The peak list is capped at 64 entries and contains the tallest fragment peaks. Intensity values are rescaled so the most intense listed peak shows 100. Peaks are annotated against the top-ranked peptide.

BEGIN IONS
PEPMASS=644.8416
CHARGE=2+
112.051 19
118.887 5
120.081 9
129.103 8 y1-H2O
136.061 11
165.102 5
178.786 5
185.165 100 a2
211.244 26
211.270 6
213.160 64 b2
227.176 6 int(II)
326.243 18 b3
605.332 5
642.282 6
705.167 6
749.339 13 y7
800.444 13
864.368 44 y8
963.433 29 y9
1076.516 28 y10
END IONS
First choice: VIIVDAQNDSSK (prob. 0.90)
Error: +1.2 ppm
Bond coverage: 4 of 11
Observed mass: 1287.669 Da

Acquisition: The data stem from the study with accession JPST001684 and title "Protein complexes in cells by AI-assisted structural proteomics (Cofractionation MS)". Sample origin: Bacillus subtilis subsp. subtilis str. 168. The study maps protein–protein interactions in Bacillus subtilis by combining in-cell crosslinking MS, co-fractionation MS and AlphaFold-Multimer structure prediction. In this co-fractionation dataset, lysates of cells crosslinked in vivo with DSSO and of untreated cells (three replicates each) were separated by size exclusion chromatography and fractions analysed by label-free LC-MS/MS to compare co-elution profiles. The sample: strain: 168. Proteolytic enzyme: trypsin. Spectrometer: Q Exactive.